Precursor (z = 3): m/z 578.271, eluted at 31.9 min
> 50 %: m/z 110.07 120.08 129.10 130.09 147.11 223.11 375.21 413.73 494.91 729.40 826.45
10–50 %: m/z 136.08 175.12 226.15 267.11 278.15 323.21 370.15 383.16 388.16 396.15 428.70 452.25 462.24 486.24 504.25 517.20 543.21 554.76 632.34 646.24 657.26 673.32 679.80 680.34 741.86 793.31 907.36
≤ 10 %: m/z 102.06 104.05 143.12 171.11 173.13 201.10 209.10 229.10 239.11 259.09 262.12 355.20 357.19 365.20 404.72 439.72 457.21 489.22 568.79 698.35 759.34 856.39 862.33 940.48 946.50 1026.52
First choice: SYHEEFNPPKEPMK (0.99)
Modifications: none | Calculated monoisotopic mass: 1731.7927 Da | Share of listed intensity explained: 86% | Bonds covered: 12 of 13 | Source protein: Adenylate kinase 2, mitochondrial (AK2, P54819) | Location: 151-164 | Observed mass: 1731.791 Da
Explained peaks:
- Imm-E, 102.06
- Imm-M, 104.05
- Imm-H, 110.07
- Imm-F, 120.08
- y1-H2O, 129.10
- y1-NH3, 130.09
- Imm-Y, 136.08
- y1, 147.11
- int. PM-CO, 201.10
- a2, 223.11
- int. PK, 226.15
- int. PM, 229.10
- int. HE-CO, 239.11
- int. EE, 259.09
- int. FN, 262.12
- int. HE, 267.11
- y2, 278.15
- int. PPK, 323.21
- int. PKE, 355.20
- y3-H2O, 357.19
- y6^2, 365.20
- b3-H2O, 370.15
- y3, 375.21
- b3, 388.16
- int. HEE, 396.15
- y7-H2O^2, 404.72
- y7^2, 413.73
- int. PPKE, 452.25
- y8-NH3^2, 462.24
- y4-H2O, 486.24
- y12^3, 494.91
- y4, 504.25
- b4, 517.20
- int. HEEF, 543.21
- y5, 632.34
- b5, 646.24
- y11^2, 673.32
- b11^2, 679.80
- int. PPKEPM, 680.34
- y6, 729.40
- y12^2, 741.86
- b6, 793.31
- y7, 826.45
- b7, 907.36
- y8, 940.48

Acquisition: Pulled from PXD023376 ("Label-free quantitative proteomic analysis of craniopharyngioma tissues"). The sample analysed here came from Homo sapiens. Sample conditions: material: tumor tissue; clinical group: papillary craniopharyngioma. Digestion was done with trypsin. Instrument and fragmentation method: Q Exactive Plus, HCD.